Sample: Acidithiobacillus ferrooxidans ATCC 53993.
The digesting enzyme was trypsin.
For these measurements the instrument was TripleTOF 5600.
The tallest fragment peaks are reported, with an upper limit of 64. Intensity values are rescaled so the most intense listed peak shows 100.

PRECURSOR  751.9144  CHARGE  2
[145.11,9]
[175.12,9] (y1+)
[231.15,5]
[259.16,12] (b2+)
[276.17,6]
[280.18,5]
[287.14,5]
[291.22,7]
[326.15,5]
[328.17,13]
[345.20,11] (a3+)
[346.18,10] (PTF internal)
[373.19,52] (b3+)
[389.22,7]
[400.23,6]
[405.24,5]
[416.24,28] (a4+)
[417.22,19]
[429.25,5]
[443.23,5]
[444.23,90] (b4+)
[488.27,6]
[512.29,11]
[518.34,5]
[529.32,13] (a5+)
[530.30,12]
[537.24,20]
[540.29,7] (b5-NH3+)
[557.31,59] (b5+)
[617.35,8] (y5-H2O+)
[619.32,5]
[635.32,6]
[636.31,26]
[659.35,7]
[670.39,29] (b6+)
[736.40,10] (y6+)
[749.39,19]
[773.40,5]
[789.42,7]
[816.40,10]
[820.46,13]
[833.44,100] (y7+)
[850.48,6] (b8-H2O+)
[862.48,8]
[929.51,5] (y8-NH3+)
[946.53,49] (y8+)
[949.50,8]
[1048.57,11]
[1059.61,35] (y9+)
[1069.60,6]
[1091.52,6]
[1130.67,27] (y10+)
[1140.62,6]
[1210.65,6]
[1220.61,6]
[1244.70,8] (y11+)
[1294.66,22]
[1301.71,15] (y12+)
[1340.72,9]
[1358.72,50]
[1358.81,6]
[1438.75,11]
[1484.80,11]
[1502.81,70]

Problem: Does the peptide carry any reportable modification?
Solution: Yes. On the peptide: an iTRAQ 4-plex tag on the N-terminus.

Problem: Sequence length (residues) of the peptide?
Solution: The peptide has 13 residues.

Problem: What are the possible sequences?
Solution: [iTRAQ4plex]-GGNAIIPTFALER (secure)

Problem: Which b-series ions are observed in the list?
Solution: b2, b3, b4, b5 and b6.